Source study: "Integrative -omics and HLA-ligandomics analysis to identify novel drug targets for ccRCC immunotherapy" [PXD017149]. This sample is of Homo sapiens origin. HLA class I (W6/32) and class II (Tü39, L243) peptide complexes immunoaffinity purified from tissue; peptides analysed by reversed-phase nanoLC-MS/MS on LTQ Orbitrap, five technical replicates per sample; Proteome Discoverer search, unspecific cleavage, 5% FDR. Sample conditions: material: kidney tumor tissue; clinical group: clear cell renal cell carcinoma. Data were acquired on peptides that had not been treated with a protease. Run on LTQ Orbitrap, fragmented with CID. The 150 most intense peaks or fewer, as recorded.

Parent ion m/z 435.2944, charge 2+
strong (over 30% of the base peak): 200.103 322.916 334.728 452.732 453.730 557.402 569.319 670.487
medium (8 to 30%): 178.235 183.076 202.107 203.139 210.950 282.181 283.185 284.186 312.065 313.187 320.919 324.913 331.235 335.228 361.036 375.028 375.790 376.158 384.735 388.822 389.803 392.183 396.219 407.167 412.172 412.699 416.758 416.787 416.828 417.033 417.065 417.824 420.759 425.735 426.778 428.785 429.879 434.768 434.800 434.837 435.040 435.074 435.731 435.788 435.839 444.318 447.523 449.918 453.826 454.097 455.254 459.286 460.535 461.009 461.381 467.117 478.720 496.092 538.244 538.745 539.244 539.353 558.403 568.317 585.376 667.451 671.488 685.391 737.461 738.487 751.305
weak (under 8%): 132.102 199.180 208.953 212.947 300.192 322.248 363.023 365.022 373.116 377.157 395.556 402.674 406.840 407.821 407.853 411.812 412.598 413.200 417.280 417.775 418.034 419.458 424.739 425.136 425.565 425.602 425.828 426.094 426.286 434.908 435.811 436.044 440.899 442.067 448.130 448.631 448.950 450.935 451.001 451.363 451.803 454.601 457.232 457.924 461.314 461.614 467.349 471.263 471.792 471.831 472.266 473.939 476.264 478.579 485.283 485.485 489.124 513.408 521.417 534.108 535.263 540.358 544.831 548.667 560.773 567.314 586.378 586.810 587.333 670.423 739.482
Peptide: AQILLKAL - 0.50 or AQLILKAI - 0.50
These differ only by I and L, which have the same mass.
Precursor neutral mass: 868.574 Da
Fragment assignments for the first candidate:
132.102: y1
183.076: b2-NH3
200.103: b2
203.139: y2
313.187: b3
331.235: y3
426.286: prec-H2O++
426.778: prec-NH3++
444.318: y4
539.353: b5
540.358: b5 iso1
557.402: y5
558.403: y5 iso1
667.451: b6
670.487: y6
671.488: y6 iso1
738.487: b7